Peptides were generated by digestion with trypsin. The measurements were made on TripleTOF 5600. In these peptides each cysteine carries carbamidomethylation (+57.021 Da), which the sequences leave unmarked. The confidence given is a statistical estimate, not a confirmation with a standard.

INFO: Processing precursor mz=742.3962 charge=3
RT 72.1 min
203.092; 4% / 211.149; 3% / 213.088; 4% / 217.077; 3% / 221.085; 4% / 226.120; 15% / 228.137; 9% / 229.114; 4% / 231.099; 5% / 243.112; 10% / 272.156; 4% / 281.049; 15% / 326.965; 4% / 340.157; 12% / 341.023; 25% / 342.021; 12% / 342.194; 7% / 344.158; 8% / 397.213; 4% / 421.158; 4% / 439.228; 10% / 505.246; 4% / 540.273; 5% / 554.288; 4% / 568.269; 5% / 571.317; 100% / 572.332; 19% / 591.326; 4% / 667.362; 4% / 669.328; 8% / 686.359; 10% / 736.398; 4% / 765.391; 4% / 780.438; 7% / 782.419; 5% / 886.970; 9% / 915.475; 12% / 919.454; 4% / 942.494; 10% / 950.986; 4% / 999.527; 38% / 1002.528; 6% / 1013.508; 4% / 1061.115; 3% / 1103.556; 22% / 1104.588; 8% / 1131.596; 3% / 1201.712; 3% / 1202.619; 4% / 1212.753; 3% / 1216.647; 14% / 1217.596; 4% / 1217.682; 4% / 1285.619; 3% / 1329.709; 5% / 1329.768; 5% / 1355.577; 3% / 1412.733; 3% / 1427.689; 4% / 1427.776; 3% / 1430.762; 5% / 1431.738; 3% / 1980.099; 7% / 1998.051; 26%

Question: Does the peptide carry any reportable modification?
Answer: No reportable modification.

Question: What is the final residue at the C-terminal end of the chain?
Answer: Arginine, written R.

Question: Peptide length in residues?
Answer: Number of residues: 20.

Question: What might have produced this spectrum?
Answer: NLPQNVETLLTSTKDPLADR (very high, 99%)

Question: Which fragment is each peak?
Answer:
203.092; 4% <?> / 211.149; 3% <?> / 213.088; 4% <int(DP)> / 217.077; 3% <?> / 221.085; 4% <?> / 226.120; 15% <?> / 228.137; 9% <b_2+> / 229.114; 4% <?> / 231.099; 5% <int(ET)> / 243.112; 10% <?> / 272.156; 4% <?> / 281.049; 15% <?> / 326.965; 4% <?> / 340.157; 12% <?> / 341.023; 25% <?> / 342.021; 12% <?> / 342.194; 7% <?> / 344.158; 8% <y_3-NH3+> / 397.213; 4% <?> / 421.158; 4% <?> / 439.228; 10% <int(PQNV)> / 505.246; 4% <?> / 540.273; 5% <?> / 554.288; 4% <y_5-NH3+> / 568.269; 5% <int(PQNVE)> / 571.317; 100% <y_5+> / 572.332; 19% <?> / 591.326; 4% <?> / 667.362; 4% <?> / 669.328; 8% <y_6-NH3+> / 686.359; 10% <y_6+> / 736.398; 4% <precursor-H2O+++> / 765.391; 4% <?> / 780.438; 7% <?> / 782.419; 5% <?> / 886.970; 9% <y_16++> / 915.475; 12% <y_8+> / 919.454; 4% <?> / 942.494; 10% <y_17-NH3++> / 950.986; 4% <y_17++> / 999.527; 38% <y_18++> / 1002.528; 6% <y_9+> / 1013.508; 4% <?> / 1061.115; 3% <?> / 1103.556; 22% <y_10+> / 1104.588; 8% <b_10-H2O+> / 1131.596; 3% <?> / 1201.712; 3% <?> / 1202.619; 4% <?> / 1212.753; 3% <?> / 1216.647; 14% <y_11+> / 1217.596; 4% <?> / 1217.682; 4% <?> / 1285.619; 3% <?> / 1329.709; 5% <?> / 1329.768; 5% <?> / 1355.577; 3% <?> / 1412.733; 3% <?> / 1427.689; 4% <?> / 1427.776; 3% <?> / 1430.762; 5% <y_13+> / 1431.738; 3% <?> / 1980.099; 7% <?> / 1998.051; 26% <y_18+>

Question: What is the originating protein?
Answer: Major vault protein (LOC110537928, A0A8C7QZ98), residues 451 to 470; the same sequence is also encoded elsewhere (other genes: 1).

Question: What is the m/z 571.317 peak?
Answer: m/z 571.317 is assigned as y_5+, that is, the last 5 residues (PLADR), charge 1+.

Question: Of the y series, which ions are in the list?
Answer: y5, y6, y8, y9, y10, y11, y13, y16, y17 and y18.